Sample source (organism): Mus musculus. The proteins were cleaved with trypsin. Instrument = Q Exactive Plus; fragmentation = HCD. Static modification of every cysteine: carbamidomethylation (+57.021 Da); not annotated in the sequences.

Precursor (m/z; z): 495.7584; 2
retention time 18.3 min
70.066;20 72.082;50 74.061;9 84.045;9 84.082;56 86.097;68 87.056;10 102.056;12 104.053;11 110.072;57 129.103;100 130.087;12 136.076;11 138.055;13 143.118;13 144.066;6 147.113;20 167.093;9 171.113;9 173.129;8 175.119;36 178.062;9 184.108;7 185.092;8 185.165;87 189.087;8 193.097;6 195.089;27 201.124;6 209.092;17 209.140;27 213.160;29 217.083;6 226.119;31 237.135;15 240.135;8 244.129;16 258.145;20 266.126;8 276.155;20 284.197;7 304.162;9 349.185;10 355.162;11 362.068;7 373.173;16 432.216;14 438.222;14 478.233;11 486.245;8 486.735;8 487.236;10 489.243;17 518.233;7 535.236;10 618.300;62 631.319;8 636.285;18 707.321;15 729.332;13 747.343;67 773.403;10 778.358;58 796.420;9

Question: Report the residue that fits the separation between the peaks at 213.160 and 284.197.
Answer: Observed difference: 71.037. Matching residue: alanine (A). Residue mass: 71.037.

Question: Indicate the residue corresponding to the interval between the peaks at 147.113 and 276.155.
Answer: gap=129.042; residue=glutamate (E); residue mass=129.043

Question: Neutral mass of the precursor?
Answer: Take the m/z, subtract 1.00728, multiply what remains by 2, and you get 989.502 Da.

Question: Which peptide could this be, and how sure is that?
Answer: {"VIAATGSDEK": "confident, 99%"}

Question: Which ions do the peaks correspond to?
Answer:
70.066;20 [unassigned] 72.082;50 [imm. V] 74.061;9 [imm. T] 84.045;9 [imm. E-H2O] 84.082;56 [imm. K-NH3] 86.097;68 [imm. L/I] 87.056;10 [unassigned] 102.056;12 [imm. E] 104.053;11 [unassigned] 110.072;57 [unassigned] 129.103;100 [y1-H2O] 130.087;12 [y1-NH3] 136.076;11 [unassigned] 138.055;13 [unassigned] 143.118;13 [unassigned] 144.066;6 [unassigned] 147.113;20 [y1] 167.093;9 [unassigned] 171.113;9 [unassigned] 173.129;8 [unassigned] 175.119;36 [unassigned] 178.062;9 [unassigned] 184.108;7 [unassigned] 185.092;8 [unassigned] 185.165;87 [a2] 189.087;8 [unassigned] 193.097;6 [unassigned] 195.089;27 [unassigned] 201.124;6 [unassigned] 209.092;17 [unassigned] 209.140;27 [unassigned] 213.160;29 [b2] 217.083;6 [unassigned] 226.119;31 [int AAT-H2O] 237.135;15 [unassigned] 240.135;8 [unassigned] 244.129;16 [int AAT] 258.145;20 [y2-H2O] 266.126;8 [unassigned] 276.155;20 [y2] 284.197;7 [b3] 304.162;9 [unassigned] 349.185;10 [unassigned] 355.162;11 [unassigned] 362.068;7 [unassigned] 373.173;16 [y3-H2O] 432.216;14 [unassigned] 438.222;14 [unassigned] 478.233;11 [unassigned] 486.245;8 [unassigned] 486.735;8 [unassigned] 487.236;10 [unassigned] 489.243;17 [unassigned] 518.233;7 [unassigned] 535.236;10 [y5] 618.300;62 [unassigned] 631.319;8 [unassigned] 636.285;18 [y6] 707.321;15 [y7] 729.332;13 [unassigned] 747.343;67 [unassigned] 773.403;10 [unassigned] 778.358;58 [y8] 796.420;9 [unassigned]

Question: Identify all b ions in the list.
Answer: b2 and b3.